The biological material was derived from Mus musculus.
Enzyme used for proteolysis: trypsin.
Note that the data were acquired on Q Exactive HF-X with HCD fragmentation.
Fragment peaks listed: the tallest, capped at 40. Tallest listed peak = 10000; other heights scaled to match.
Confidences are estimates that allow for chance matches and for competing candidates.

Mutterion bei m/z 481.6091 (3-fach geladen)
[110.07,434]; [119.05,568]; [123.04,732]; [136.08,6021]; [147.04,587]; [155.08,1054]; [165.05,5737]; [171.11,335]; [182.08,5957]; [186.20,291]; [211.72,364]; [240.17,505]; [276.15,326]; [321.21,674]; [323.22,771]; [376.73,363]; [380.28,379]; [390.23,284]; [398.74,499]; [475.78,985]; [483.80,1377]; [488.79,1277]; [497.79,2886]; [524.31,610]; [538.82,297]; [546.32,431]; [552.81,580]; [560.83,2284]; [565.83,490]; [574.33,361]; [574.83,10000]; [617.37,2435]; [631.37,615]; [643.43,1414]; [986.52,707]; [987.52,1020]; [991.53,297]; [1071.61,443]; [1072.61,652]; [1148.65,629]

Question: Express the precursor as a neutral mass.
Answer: Multiplying (m/z − 1.00728) by 3 gives a neutral mass of 1441.805 Da.

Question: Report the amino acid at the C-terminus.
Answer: Y (tyrosine).

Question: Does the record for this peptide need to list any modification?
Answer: Yes, the peptide is modified: a TMTpro tag on the N-terminus.

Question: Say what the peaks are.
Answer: 110.07 immonium H, 136.08 immonium Y, 155.08 int(PG), 171.11 int(GI), 182.08 y1, 390.23 b4-NH3++, 398.74 b4++, 488.79 b6-H2O++, 497.79 b6++, 546.32 b7++, 565.83 b8-H2O++, 574.83 b8++, 631.37 b9++, 1148.65 b8

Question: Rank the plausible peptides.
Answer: (+304.21)-RPHTPTPGIY (confidence 0.98)

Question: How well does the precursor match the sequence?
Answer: The mass error is +3.6 ppm, as the calculated m/z is 481.6074.

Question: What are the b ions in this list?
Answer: b4, b6, b7, b8 and b9.